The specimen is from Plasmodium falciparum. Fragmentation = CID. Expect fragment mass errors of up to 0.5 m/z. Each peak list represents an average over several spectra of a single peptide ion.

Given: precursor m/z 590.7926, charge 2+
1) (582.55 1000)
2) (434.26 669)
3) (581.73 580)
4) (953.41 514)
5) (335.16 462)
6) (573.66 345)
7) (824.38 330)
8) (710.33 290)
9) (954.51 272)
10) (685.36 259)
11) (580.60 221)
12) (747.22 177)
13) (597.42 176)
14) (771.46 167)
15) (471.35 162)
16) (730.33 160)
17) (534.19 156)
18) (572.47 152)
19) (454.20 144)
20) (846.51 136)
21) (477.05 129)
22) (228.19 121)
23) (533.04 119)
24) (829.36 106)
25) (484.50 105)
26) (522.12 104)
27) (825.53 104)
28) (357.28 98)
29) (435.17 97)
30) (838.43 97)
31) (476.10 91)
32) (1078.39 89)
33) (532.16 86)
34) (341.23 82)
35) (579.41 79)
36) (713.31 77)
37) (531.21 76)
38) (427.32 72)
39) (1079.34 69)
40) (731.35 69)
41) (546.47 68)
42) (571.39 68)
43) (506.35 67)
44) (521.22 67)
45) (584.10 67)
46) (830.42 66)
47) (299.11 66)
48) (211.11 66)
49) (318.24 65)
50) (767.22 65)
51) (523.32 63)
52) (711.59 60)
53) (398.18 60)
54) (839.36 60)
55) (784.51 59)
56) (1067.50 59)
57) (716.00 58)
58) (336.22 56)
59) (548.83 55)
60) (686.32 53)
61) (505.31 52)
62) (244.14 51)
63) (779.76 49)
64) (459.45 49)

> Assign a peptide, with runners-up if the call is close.
INENLYVC[+57.0215]R
Conf.: 0.99
Lower-ranked matches: none

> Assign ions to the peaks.
mz,ion
335.16,y2
434.26,y3
597.42,y4
710.33,y5
824.38,y6
953.41,y7
1067.50,y8
534.19,y8²⁺
228.19,b2
357.28,b3
471.35,b4
747.22,b6
846.51,b7
318.24,y2-NH3
211.11,b2-NH3
454.20,b4-NH3
730.33,b6-NH3
829.36,b7-NH3
581.73,prec-H2O²⁺
435.17,y3 M+1
731.35,b6-NH3 M+1
825.53,y6 M+1
830.42,b7-NH3 M+1
954.51,y7 M+1

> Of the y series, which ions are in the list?
y2, y3, y4, y5, y6, y7 and y8.

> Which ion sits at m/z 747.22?
Identity of m/z 747.22: b6 - the first 6 residues (INENLY), charge 1+.

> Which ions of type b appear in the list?
b2, b3, b4, b6 and b7.